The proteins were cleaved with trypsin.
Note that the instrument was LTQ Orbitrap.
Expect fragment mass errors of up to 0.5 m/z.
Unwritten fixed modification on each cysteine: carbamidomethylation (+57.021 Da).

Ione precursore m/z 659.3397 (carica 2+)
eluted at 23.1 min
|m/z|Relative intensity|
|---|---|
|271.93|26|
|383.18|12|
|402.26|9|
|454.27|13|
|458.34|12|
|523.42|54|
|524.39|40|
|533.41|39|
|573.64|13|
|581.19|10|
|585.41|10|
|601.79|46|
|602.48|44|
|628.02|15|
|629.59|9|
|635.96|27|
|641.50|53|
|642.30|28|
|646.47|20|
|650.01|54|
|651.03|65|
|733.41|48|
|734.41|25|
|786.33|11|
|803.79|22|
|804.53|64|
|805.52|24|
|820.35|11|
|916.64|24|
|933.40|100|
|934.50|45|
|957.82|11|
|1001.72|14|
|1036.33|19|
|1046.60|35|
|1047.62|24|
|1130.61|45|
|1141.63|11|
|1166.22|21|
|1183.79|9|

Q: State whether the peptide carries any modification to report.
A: Yes. Reportable: a heavy SILAC label on K12.

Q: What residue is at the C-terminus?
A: Lysine, symbol K.

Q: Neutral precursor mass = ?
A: By the relation M = (m/z − 1.00728) × 2, M is 1316.665 Da.

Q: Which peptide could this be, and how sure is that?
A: DGVIEASINHEK[+6.0201] 0.99

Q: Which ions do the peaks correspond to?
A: y4 533.41 | y5 646.47 | y6 733.41 | y7 804.53 | y8 933.40 | y9 1046.60 | y10++ 573.64 | y11++ 601.79 | b3 271.93 | b6 585.41 | b10 1036.33 | y3-NH3 402.26 | y8-H2O++ 458.34 | p-H2O++ 650.01 | y6 13C 734.41 | y7 13C 805.52 | y8 13C 934.50 | y9 13C 1047.62

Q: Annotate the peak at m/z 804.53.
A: For m/z 804.53, the assignment is y7: the last 7 residues (ASINHEK), charge 1+.

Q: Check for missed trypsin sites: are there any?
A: No site was missed.

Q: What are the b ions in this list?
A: b3, b6 and b10.